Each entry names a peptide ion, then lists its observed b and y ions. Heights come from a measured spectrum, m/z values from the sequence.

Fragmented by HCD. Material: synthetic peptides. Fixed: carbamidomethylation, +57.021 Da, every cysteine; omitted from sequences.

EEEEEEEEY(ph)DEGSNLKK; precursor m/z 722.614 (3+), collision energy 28
147.113 260 y1
259.092 999 b2
275.208 80 y2
388.135 170 b3
567.247 280 y9²⁺
631.769 240 y10²⁺
646.388 360 y6
696.290 340 y11²⁺
760.811 629 y12²⁺
775.431 240 y7
825.333 649 y13²⁺
889.854 350 y14²⁺
954.375 350 y15²⁺
1133.487 90 y9
1262.530 110 y10

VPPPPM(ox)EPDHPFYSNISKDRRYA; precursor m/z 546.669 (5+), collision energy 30
197.128 477 b2
253.118 89 y2
283.164 239 y4²⁺
294.181 134 b3
340.677 104 y5²⁺
391.234 358 b4
403.883 45 y10³⁺
448.241 239 y7²⁺
488.287 253 b5
504.783 179 y8²⁺
539.611 805 y13³⁺
561.804 179 y9²⁺
565.320 104 y4
585.297 209 y14³⁺
605.320 328 y10²⁺
635.322 134 b6
655.990 865 y16³⁺
686.852 358 y11²⁺
699.005 149 y17³⁺
748.016 194 y18³⁺
760.386 298 y12²⁺
780.367 388 y19³⁺
808.913 999 y13²⁺
812.718 298 y20³⁺
877.442 60 y14²⁺

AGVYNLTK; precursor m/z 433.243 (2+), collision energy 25
129.066 130 b2
147.113 60 y1
228.134 130 b3
248.160 110 y2
319.679 20 y5²⁺
361.245 60 y3
369.213 170 y6²⁺
391.198 30 b4
397.724 20 y7²⁺
475.287 200 y4
638.351 999 y5
737.419 230 y6
794.441 370 y7

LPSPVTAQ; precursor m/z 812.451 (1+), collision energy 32
147.076 290 y1
211.144 160 b2
298.176 569 b3
319.161 280 y3
395.229 130 b4
494.297 390 b5
515.282 999 y5
595.345 150 b6
602.314 140 y6
666.382 240 b7
699.367 270 y7